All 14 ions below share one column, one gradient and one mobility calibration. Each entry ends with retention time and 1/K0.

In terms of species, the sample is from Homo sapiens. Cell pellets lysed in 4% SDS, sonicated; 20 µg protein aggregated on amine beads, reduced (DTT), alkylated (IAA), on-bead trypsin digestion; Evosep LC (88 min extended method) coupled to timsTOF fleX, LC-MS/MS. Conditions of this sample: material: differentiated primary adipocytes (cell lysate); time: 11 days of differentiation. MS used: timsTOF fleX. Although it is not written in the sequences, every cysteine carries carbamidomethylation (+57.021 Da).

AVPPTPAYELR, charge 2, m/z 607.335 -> 1/K0 0.905, RT 23.4 min
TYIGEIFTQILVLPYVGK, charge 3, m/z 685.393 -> 1/K0 0.930, RT 80.9 min
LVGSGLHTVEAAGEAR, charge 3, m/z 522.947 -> 1/K0 0.814, RT 16.3 min
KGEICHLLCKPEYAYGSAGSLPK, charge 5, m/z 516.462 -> 1/K0 0.831, RT 29.1 min
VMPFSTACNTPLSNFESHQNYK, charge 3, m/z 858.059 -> 1/K0 0.944, RT 46.8 min
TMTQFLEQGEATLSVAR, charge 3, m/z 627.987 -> 1/K0 0.879, RT 61.2 min
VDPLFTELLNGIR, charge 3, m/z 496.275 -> 1/K0 0.787, RT 79.6 min
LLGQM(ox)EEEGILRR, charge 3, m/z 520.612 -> 1/K0 0.792, RT 25.7 min
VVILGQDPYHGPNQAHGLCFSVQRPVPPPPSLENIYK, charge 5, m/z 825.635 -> 1/K0 1.061, RT 50.2 min
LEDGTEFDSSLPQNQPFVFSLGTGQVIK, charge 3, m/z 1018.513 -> 1/K0 1.039, RT 72.0 min
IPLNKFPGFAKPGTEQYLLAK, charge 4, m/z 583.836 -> 1/K0 0.917, RT 45.1 min
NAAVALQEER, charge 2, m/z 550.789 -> 1/K0 0.832, RT 7.5 min
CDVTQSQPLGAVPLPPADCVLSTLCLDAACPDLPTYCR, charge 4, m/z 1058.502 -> 1/K0 0.986, RT 79.3 min
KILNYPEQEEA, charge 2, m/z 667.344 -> 1/K0 0.924, RT 19.1 min